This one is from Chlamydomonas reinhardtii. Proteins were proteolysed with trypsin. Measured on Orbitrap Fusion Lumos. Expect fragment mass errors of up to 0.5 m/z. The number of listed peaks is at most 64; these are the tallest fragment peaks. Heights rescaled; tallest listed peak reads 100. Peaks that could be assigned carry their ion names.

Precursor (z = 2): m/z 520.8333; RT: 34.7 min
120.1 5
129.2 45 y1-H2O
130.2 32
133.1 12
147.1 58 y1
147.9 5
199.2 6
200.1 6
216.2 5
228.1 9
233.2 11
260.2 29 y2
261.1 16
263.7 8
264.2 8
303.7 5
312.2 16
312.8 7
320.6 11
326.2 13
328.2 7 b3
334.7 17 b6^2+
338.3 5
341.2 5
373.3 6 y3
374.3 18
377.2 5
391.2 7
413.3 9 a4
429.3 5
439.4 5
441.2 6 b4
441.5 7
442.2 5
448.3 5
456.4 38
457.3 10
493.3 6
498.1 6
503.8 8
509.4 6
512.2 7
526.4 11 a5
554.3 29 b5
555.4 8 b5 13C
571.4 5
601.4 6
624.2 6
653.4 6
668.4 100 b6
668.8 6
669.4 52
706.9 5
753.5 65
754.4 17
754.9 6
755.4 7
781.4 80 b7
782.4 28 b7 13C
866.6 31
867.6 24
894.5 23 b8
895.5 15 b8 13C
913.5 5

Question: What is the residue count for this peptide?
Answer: It contains 9 residues.

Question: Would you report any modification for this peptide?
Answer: No modification to report.

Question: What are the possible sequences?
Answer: GRNLINLLK (prob. 0.95)

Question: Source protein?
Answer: Small ribosomal subunit protein uS2c (rps2-1, O47027), residues 360 to 368 (shared; other genes: 1).

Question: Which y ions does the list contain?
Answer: y1, y2 and y3.

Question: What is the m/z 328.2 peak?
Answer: m/z 328.2 is labelled b3, which refers to the first 3 residues (GRN), charge 1+.

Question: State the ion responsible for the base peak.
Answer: m/z 668.4: b6, the first 6 residues (GRNLIN), charge 1+.